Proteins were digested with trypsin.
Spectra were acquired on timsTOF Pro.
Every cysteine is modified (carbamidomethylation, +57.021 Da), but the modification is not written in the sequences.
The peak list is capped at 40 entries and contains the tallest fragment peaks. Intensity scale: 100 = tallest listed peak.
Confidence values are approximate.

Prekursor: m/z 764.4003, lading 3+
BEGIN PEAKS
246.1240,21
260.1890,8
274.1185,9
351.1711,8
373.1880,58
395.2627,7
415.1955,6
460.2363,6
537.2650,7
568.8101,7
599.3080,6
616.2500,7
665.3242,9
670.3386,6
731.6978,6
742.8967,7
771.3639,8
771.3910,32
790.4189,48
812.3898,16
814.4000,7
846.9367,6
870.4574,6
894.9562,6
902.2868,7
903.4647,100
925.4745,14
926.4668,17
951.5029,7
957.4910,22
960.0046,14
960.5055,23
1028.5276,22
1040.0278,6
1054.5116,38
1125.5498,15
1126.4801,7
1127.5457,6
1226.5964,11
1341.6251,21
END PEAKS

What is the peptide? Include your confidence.
VICLPEPVNLQASVTASHDLK, 0.99

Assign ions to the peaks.
m/z 246.1240: IC-CO internal
m/z 274.1185: IC internal
m/z 373.1880: b3
m/z 537.2650: PEPVN internal
m/z 599.3080: y5
m/z 670.3386: y6
m/z 771.3910: y7
m/z 790.4189: y15^2+
m/z 870.4574: y8
m/z 894.9562: y17-NH3^2+
m/z 903.4647: y17^2+
m/z 951.5029: y18-NH3^2+
m/z 957.4910: y9
m/z 960.0046: y18^2+
m/z 960.5055: y18^2+ 13C
m/z 1028.5276: y10
m/z 1040.0278: y19^2+

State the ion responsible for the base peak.
Assignment for m/z 903.4647: y17^2+, i.e. the last 17 residues (PEPVNLQASVTASHDLK), charge 2+.